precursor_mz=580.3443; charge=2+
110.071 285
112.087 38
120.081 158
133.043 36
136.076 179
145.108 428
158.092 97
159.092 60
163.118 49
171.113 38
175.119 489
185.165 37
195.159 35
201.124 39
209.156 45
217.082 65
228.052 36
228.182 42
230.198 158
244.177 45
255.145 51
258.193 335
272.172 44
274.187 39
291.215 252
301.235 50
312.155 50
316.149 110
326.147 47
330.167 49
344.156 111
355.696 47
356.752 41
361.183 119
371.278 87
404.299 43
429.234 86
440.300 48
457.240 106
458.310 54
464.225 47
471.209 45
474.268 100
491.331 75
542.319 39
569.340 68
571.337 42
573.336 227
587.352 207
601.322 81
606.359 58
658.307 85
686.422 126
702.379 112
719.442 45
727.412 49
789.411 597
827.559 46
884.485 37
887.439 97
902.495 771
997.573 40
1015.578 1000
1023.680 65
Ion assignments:
175.119 y1
361.183 y3
474.268 y4
573.336 y5
702.379 y6
789.411 y7
902.495 y8
258.193 b1
371.278 b2
458.310 b3
587.352 b4
686.422 b5
158.092 y1-NH3
344.156 y3-NH3
457.240 y4-NH3
884.485 y8-H2O
440.300 b3-H2O
569.340 b4-H2O
230.198 a1
571.337 precursor-H2O++
171.113 IG internal
201.124 IS internal
217.082 SE internal
312.155 ISE-H2O internal
316.149 SEV internal
330.167 ISE internal
429.234 ISEV internal
112.087 immonium R-NH3
145.108 whole tag
Interpretation: [+144.1021]-LISEVIGER
Estimated probability: 0.99
Formula: C48[13C]3H90N13[15N]O16 | Intensity explained: 59% | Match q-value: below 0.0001 | Protein match: Glycerol-3-phosphate dehydrogenase [NAD(+)], cytoplasmic (Gpd1, P13707) | Location: 131-139 | Protein's organism: Mus musculus | Measured neutral mass: 1158.674 Da | Residues whose order the peaks leave open: G7-E8

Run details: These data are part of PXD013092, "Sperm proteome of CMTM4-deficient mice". Species of origin: Mus musculus. Experimental condition: material: sperm; itraq mix: Cmtm4 knockout and wild type. Digest: trypsin. Measured on Q Exactive.